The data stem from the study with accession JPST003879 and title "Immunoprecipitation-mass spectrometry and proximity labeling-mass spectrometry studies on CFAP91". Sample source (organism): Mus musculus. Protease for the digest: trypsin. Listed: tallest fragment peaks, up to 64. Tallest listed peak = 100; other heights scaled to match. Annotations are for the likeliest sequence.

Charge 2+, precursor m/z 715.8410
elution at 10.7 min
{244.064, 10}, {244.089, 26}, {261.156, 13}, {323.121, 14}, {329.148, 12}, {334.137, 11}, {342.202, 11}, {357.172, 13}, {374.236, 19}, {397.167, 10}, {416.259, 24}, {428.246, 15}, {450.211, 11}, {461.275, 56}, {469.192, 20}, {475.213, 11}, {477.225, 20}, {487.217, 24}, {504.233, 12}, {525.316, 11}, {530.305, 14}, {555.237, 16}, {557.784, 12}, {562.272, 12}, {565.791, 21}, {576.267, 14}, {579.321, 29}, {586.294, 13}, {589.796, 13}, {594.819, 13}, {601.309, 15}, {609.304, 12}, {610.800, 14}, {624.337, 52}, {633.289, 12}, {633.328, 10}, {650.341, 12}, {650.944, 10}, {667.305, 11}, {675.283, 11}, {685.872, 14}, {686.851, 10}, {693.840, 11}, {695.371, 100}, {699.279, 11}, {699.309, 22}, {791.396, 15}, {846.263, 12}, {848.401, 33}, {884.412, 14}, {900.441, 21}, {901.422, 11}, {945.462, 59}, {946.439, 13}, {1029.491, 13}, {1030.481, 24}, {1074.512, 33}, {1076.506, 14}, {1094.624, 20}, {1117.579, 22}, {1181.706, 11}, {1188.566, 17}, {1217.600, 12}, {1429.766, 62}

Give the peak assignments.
[(695.371, "y6"), (945.462, "y8"), (461.275, "y4"), (624.337, "y5"), (1074.512, "y9"), (244.089, "b2"), (469.192, "b4-NH3"), (374.236, "y3"), (555.237, "b5-H2O"), (261.156, "y2"), (357.172, "b3")]

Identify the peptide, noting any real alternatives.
{"NELESYAYSLKN": "99%"}

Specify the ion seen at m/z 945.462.
mz=945.462; ion=y8; description=the last 8 residues (SYAYSLKN), charge 1+

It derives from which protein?
Endoplasmic reticulum chaperone BiP (Hspa5, P20029), residues 564 to 575.